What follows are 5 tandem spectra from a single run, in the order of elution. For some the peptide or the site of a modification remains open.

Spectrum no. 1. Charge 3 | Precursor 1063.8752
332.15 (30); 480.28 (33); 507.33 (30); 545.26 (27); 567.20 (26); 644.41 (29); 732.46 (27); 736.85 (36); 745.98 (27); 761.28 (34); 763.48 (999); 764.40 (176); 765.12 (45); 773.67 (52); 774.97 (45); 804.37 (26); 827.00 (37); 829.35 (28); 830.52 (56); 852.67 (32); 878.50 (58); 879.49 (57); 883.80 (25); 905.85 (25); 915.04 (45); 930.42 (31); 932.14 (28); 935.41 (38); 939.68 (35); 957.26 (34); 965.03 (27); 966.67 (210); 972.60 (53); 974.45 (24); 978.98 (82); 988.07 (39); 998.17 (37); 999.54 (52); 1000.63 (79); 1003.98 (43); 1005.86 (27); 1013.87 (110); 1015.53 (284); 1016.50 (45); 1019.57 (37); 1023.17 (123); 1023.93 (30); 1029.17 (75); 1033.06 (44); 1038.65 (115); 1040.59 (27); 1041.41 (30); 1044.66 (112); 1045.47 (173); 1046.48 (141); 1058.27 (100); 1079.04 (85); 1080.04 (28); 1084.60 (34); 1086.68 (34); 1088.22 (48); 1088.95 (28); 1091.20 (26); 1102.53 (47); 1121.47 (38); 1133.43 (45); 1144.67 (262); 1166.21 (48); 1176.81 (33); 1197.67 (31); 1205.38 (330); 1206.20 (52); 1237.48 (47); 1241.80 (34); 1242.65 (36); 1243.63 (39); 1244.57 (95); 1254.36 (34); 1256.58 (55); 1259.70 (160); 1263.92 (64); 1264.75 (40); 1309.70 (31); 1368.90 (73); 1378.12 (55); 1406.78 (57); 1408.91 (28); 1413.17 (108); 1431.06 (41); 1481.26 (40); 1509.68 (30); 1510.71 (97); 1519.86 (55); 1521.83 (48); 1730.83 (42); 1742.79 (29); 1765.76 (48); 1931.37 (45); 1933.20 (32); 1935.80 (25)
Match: QVHAQVSSHQRPNTVIYVEHDPVYTAGR selected as M+1
Certainty: 0.85
Close rivals: QVHAQVSSHQRPN[Deamidated]TVIYVEHDPVYTAGR (prob. 0.10)
The extra dalton could be deamidation or an isotope peak.
Calculated mass: 3187.5911 Da
Explained intensity: 37%
Bonds covered: 14 of 27
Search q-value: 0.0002
Observed mass: 3188.604 Da (M+1 peak)
Order not fixed by the main ion series: Q1-V2, A4-V6, R11-V15, P22-V23, Y24-R28
Fragment assignments for the leading candidate: 567.20 [y5] | 732.46 [b7-H2O] | 763.48 [y7] | 764.40 [y7 isotope] | 878.50 [y8] | 974.45 [b9] | 1015.53 [y9] | 1016.50 [y9 isotope] | 1023.17 [b18++] | 1079.04 [b19-H2O++ or b19-NH3++] | 1084.60 [b10-H2O] | 1102.53 [b10] | 1144.67 [y10] | 1176.81 [y20++] | 1243.63 [y11] | 1263.92 [y22++] | 1406.78 [y12] | 1413.17 [y25++] | 1481.26 [y26++] | 1519.86 [y13]

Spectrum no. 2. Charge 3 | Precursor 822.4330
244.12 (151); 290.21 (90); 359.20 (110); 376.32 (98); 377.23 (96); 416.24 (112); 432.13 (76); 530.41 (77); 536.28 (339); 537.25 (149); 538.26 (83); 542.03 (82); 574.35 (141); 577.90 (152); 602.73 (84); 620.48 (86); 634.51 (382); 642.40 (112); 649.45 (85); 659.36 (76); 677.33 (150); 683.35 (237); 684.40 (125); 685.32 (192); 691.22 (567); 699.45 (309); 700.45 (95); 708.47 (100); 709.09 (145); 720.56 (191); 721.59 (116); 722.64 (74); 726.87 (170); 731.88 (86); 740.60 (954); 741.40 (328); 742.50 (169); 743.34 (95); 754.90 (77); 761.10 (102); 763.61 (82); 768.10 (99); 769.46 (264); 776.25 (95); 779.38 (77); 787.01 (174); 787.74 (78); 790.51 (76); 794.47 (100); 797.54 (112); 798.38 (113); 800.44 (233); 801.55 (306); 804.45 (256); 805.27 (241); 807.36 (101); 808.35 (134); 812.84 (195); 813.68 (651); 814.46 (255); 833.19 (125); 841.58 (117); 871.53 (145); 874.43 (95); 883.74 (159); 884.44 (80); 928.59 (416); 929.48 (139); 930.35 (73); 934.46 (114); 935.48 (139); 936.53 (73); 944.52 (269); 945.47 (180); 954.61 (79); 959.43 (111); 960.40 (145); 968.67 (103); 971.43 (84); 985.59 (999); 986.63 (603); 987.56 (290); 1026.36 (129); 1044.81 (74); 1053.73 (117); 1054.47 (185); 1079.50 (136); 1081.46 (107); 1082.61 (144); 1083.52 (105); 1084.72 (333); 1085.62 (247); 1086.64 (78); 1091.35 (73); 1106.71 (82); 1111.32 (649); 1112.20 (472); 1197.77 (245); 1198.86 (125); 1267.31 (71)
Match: AM[Oxidation]QEHGHHPLLLVGGATGLIGDPK selected as M+1
Certainty: 0.98
Close rivals: none
Calculated mass: 2463.2693 Da
Explained intensity: 46%
Bonds covered: 14 of 23
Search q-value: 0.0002
Observed mass: 2464.277 Da (M+1 peak)
Order not fixed by the main ion series: A1-H7, P9-L10, P23-K24
Fragment assignments: 244.12 [y2] | 359.20 [y3] | 416.24 [y4] | 577.90 [b10++] | 634.51 [b11++] | 642.40 [y6] | 691.22 [b12++] | 699.45 [y7] | 700.45 [y7 isotope] | 740.60 [b13++] | 761.10 [y16++] | 779.38 [a7] | 797.54 [b15++] | 800.44 [y8] | 807.36 [b7] | 833.19 [b16++] | 871.53 [y9] | 883.74 [b17++] | 928.59 [y10] | 929.48 [y10 isotope] | 944.52 [b8] | 945.47 [b8 isotope] | 985.59 [y11] | 986.63 [y11 isotope] | 1044.81 [b21-H2O++] | 1053.73 [b21++] | 1084.72 [y12] | 1085.62 [y12 isotope] | 1111.32 [b22++] | 1197.77 [y13] | 1198.86 [y13 isotope]

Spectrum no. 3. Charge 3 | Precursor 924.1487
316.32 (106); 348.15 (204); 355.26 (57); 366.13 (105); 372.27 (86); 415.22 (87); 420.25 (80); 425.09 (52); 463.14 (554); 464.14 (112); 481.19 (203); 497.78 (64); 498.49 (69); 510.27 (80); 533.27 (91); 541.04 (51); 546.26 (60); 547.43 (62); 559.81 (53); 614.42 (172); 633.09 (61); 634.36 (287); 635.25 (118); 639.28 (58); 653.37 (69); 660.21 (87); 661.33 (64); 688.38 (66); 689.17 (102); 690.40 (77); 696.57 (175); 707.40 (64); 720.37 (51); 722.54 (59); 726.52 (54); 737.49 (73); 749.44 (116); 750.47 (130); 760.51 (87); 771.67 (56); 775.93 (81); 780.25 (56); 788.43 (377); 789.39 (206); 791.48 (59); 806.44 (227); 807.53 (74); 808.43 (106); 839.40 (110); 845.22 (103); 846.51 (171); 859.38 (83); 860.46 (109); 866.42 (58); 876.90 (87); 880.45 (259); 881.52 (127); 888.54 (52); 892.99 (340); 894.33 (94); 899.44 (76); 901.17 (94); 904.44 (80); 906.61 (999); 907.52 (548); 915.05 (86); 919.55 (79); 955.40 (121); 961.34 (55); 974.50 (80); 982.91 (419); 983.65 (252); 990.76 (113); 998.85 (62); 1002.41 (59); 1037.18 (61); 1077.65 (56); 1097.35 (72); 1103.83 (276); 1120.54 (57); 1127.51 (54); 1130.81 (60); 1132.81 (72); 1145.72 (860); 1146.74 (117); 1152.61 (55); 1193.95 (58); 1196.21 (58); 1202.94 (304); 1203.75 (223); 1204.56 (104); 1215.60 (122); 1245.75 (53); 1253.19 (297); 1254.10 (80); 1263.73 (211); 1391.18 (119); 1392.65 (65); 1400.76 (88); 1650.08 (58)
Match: EHVDPEVPTVLYPSIHLN[Deamidated]DNKQPK
Certainty: 0.55
Close rivals: EHVDPEVPTVLYPSIHLNDNKQPK selected as M+1 (prob. 0.25); EHVDPEVPTVLYPSIHLNDN[Deamidated]KQPK (prob. 0.05)
The extra dalton could be deamidation or an isotope peak.
Observed mass: 2769.424 Da
Fragment assignments for the leading candidate: 348.15 [b3-H2O] | 355.26 [y3-NH3] | 366.13 [b3] | 372.27 [y3] | 463.14 [b4-H2O] | 464.14 [b4-H2O isotope] | 481.19 [b4] | 614.42 [y5] | 696.57 [y12++] | 707.40 [b6] | 788.43 [b7-H2O] | 789.39 [b7-H2O isotope] | 806.44 [b7] | 807.53 [b7 isotope] | 839.40 [b15++] | 982.91 [y17++] | 1077.65 [y9-NH3] | 1097.35 [y19++] | 1145.72 [y20++] | 1202.94 [y21++]

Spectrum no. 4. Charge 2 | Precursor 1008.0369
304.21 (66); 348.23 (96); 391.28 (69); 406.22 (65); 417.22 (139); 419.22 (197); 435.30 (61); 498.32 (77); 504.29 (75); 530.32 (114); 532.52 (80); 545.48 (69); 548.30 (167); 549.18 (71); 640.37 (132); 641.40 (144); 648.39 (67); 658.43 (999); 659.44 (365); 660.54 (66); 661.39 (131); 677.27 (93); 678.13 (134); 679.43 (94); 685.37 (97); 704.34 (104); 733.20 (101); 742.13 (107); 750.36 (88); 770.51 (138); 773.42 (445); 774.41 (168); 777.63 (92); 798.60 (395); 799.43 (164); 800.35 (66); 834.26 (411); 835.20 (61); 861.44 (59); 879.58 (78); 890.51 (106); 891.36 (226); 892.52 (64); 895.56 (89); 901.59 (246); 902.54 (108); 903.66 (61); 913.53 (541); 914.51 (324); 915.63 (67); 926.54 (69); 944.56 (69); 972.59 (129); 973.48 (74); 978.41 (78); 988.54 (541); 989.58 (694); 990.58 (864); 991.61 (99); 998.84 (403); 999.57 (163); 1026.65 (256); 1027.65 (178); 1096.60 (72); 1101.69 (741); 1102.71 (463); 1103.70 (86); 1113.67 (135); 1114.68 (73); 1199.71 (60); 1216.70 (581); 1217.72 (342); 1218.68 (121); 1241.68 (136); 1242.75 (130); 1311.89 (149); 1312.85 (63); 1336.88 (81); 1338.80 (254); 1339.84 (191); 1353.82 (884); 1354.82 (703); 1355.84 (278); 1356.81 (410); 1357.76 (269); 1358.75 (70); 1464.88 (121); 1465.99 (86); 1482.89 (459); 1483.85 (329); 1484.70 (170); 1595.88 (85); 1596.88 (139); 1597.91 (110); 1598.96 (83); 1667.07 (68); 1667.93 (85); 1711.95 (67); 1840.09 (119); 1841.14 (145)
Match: YAIALEHDLSKDQILER selected as M+1
Certainty: 0.99
Close rivals: none
Calculated mass: 2013.0531 Da
Explained intensity: 71%
Bonds covered: 15 of 16
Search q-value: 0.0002
Observed mass: 2014.059 Da (M+1 peak)
Order not fixed by the main ion series: Y1-A2
Fragment assignments: 304.21 [y2] | 348.23 [b3] | 391.28 [a4] | 417.22 [y3] | 419.22 [b4] | 504.29 [a5] | 530.32 [y4] | 532.52 [b5] | 640.37 [y5-H2O] | 641.40 [y5-NH3] | 658.43 [y5] | 659.44 [y5 isotope] | 661.39 [b6] | 742.13 [y12++] | 770.51 [a7] | 773.42 [y6] | 774.41 [y6 isotope] | 798.60 [y13++ or b7] | 834.26 [y14++] | 890.51 [y15++] | 895.56 [b8-H2O] | 901.59 [y7] | 902.54 [y7 isotope] | 913.53 [b8] | 914.51 [b8 isotope] | 988.54 [y8] | 998.84 [precursor-H2O++] | 1026.65 [b9] | 1027.65 [b9 isotope] | 1096.60 [b10-NH3] | 1101.69 [y9] | 1102.71 [y9 isotope] | 1113.67 [b10] | 1114.68 [b10 isotope] | 1199.71 [y10-NH3] | 1216.70 [y10] | 1217.72 [y10 isotope] | 1241.68 [b11] | 1242.75 [b11 isotope] | 1338.80 [b12-H2O] | 1339.84 [b12-H2O isotope] | 1353.82 [y11] | 1354.82 [y11 isotope] | 1356.81 [b12] | 1357.76 [b12 isotope] | 1464.88 [y12-H2O] | 1465.99 [y12-H2O isotope] | 1482.89 [y12] | 1483.85 [y12 isotope] | 1595.88 [y13] | 1597.91 [b14] | 1598.96 [b14 isotope] | 1667.07 [y14] | 1667.93 [y14 isotope] | 1840.09 [b16] | 1841.14 [b16 isotope]

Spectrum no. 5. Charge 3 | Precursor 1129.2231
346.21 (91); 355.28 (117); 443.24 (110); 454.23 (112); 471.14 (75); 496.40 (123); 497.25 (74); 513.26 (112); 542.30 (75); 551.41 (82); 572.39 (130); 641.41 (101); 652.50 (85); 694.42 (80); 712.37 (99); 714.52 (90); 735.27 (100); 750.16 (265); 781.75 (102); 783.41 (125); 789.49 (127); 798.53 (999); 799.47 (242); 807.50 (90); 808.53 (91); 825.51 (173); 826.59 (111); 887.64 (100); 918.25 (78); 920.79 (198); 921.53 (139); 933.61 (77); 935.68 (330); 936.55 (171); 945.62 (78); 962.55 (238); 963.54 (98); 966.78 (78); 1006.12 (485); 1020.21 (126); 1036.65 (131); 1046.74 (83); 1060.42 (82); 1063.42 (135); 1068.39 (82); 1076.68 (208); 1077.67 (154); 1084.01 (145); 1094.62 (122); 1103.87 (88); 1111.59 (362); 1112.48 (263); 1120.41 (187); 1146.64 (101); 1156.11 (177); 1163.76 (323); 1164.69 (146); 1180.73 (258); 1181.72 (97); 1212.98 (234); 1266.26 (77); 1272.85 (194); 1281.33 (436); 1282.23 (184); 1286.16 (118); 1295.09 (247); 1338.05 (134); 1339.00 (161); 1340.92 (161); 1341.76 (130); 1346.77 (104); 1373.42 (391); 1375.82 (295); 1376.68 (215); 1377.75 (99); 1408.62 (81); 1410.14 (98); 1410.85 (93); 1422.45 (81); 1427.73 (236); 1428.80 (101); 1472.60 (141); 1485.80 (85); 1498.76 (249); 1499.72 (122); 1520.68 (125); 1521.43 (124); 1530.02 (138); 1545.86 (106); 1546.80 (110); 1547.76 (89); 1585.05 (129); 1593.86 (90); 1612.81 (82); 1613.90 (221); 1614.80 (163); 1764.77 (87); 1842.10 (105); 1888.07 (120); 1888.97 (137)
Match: AQGADVVAIHN[Deamidated]SPDGININASC[Carbamidomethyl]GSTHPEILQAK
Certainty: 0.55
Close rivals: AQGADVVAIHNSPDGININ[Deamidated]ASC[Carbamidomethyl]GSTHPEILQAK (prob. 0.25); AQGADVVAIHNSPDGIN[Deamidated]INASC[Carbamidomethyl]GSTHPEILQAK (prob. 0.15)
Too few site-determining ions to place the modification firmly.
Observed mass: 3384.647 Da
Fragment assignments for the leading candidate: 346.21 [y3] | 443.24 [b5] | 542.30 [b6] | 572.39 [y5] | 641.41 [b7] | 694.42 [b8-H2O] | 712.37 [b8] | 714.52 [y13++] | 750.16 [y14++] | 798.53 [y7] | 799.47 [y7 isotope] | 807.50 [b9-H2O] | 825.51 [b9] | 826.59 [b9 isotope] | 887.64 [b18++] | 920.79 [y17++] | 935.68 [y8 or b19-H2O++] | 945.62 [b10-NH3] | 962.55 [b10] | 963.54 [b10 isotope] | 1036.65 [y9] | 1094.62 [b22-H2O++] | 1103.87 [b22++] | 1111.59 [y21++] | 1180.73 [y11] | 1181.72 [y11 isotope] | 1281.33 [y24++] | 1295.09 [b26++] | 1373.42 [y26++] | 1427.73 [y13] | 1428.80 [y13 isotope] | 1472.60 [y28++] | 1498.76 [y14] | 1499.72 [y14 isotope] | 1530.02 [y29++] | 1546.80 [b16] | 1547.76 [b16 isotope] | 1585.05 [b31++ or y31-H2O++] | 1593.86 [y31++] | 1612.81 [y15] | 1888.07 [b19] | 1888.97 [b19 isotope]

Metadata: The sample was obtained from Cutibacterium granulosum DSM 20700. The sample was digested using trypsin. Fragmentation by CID; spectra measured on Orbitrap Fusion Lumos. Fragments were measured at unit resolution, so match them within 0.5 m/z.